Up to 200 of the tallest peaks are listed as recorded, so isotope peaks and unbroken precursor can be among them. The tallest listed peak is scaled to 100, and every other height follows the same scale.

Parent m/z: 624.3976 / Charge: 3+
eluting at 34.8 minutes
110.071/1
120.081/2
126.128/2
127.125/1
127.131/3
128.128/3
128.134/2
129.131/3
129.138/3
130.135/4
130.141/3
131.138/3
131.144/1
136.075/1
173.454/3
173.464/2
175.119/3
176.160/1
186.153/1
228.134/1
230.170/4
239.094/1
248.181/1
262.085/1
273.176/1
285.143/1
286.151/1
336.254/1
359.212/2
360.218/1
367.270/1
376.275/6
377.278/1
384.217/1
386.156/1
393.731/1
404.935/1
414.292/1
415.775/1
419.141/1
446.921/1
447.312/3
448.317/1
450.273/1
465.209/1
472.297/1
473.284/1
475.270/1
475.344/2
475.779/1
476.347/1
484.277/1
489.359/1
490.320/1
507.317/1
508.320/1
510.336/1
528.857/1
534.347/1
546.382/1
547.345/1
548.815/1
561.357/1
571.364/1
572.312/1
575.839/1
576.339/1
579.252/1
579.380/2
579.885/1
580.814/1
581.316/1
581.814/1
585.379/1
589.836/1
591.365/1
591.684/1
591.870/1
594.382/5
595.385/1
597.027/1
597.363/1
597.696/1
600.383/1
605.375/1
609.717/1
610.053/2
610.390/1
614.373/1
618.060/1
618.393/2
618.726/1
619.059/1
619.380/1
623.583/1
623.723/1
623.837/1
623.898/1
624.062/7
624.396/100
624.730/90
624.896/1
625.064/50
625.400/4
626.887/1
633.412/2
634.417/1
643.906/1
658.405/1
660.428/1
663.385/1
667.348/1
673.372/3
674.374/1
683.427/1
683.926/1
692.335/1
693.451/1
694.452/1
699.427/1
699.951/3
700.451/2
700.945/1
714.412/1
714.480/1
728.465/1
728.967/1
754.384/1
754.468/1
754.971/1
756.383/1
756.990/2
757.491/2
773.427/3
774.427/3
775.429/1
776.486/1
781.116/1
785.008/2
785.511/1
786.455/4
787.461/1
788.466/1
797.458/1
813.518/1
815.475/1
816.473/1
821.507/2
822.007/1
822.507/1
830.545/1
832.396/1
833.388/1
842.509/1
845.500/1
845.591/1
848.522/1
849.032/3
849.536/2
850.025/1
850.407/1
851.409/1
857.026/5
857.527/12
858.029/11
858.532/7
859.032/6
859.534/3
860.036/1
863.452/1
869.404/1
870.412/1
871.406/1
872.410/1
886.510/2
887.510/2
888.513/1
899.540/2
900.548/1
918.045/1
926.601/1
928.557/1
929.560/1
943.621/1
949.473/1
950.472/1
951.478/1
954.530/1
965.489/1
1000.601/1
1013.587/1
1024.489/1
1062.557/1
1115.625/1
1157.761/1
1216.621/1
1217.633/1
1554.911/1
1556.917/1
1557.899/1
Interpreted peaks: 126.128 (tag reporter) | 127.125 (tag reporter) | 127.131 (tag reporter) | 128.128 (tag reporter) | 128.134 (tag reporter) | 129.131 (tag reporter) | 129.138 (tag reporter) | 130.135 (tag reporter) | 130.141 (tag reporter) | 131.138 (tag reporter) | 131.144 (tag reporter) | 175.119 (y1) | 230.170 (intact tag) | 286.151 (y2-NH3) | 359.212 (b1) | 360.218 (b1 13C) | 415.775 (y5²⁺) | 472.297 (b2) | 473.284 (y4) | 528.857 (y7²⁺) | 579.380 (y8²⁺) | 579.885 (y8²⁺ 13C) | 585.379 (b3) | 618.393 (parent-H2O³⁺) | 618.726 (parent-H2O³⁺ 13C) | 619.059 (parent-H2O³⁺ 13C2) | 624.396 (parent³⁺) | 624.730 (parent³⁺ 13C) | 625.064 (parent³⁺ 13C2) | 625.400 (parent³⁺ 13C3) | 643.906 (y9²⁺) | 699.951 (b8²⁺) | 700.451 (b8²⁺ 13C) | 714.412 (b4) | 728.465 (b9²⁺) | 728.967 (b9²⁺ 13C) | 756.990 (y11²⁺) | 757.491 (y11²⁺ 13C) | 776.486 (b10-NH3²⁺) | 785.008 (b10²⁺) | 785.511 (b10²⁺ 13C) | 797.458 (b5-H2O) | 813.518 (y5-NH3) | 815.475 (b5) | 816.473 (b5 13C) | 830.545 (y5) | 849.032 (b11²⁺) | 849.536 (b11²⁺ 13C) | 926.601 (y6-NH3) | 928.557 (b6) | 929.560 (b6 13C) | 943.621 (y6) | 1157.761 (y8)
Candidate: [TMT6plex]-EILETLIK[TMT6plex]GLQR (prob. 99%)
Mods: a TMT 6/10/11-plex tag on the N-terminus and a TMT 6/10/11-plex tag on K8
Chemical formula: C79[13C]8H153N19[15N]2O23
Calculated monoisotopic mass: 1870.1657 Da
Mass error: +2.8 ppm
Bonds covered: 11 of 11
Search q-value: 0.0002
From protein: Glutamine--fructose-6-phosphate aminotransferase [isomerizing] 1 (GFPT1, Q06210)
Protein's organism: Homo sapiens
Probably co-isolated: [TMT6plex]-EIVSDLIDSC[Carbamidomethyl]MK[TMT6plex]/3 at m/z 623.34, with 376.275 (y1) | 507.317 (y2) | 571.364 (b3) | 667.348 (y3) | 754.384 (y4) | 773.427 (b5) | 869.404 (y5) | 886.510 (b6)

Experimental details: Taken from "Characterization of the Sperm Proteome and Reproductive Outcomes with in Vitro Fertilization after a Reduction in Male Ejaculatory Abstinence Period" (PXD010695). The sample was obtained from Homo sapiens. The sample: material: sperm from semen; clinical group: normal. The enzyme used for digestion was trypsin. Mass spectrometer Orbitrap Fusion, fragmentation HCD.